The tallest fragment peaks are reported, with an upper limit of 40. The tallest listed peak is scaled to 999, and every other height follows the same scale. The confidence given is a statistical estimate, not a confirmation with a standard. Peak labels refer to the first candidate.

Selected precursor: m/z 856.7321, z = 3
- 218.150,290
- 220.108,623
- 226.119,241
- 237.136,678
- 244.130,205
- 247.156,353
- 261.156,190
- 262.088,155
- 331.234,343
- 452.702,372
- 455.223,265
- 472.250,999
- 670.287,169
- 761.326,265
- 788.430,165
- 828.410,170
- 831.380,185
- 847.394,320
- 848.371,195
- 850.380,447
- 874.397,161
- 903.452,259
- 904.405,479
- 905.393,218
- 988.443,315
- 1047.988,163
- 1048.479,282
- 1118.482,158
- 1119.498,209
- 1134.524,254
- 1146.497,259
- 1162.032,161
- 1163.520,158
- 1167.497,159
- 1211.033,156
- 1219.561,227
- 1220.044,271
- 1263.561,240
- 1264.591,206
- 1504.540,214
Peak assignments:
472.250	y4
988.443	y8
455.223	y4-NH3
761.326	y6
244.130	y2-NH3
261.156	y2
874.397	y7
1118.482	b9-NH3
Interpretation: (+43.01)-KDSSLC(+57.02)KLC(+57.02)MGSGLNLC(+57.02)EPNNK
P(correct): 0.25
Competing matches: K(+43.01)DSSLC(+57.02)KLC(+57.02)MGSGLNLC(+57.02)EPNNK (0.05)
Same sequence; the site is what is uncertain.
Measured neutral mass: 2567.174 Da

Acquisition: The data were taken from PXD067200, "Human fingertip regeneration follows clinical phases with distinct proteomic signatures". Organism(s): Homo sapiens. Recorded for this sample: material: wound fluid; clinical group: fingertip amputation wound; treatment: silicone finger cap. Enzyme: trypsin. Acquisition instrument: Q Exactive HF.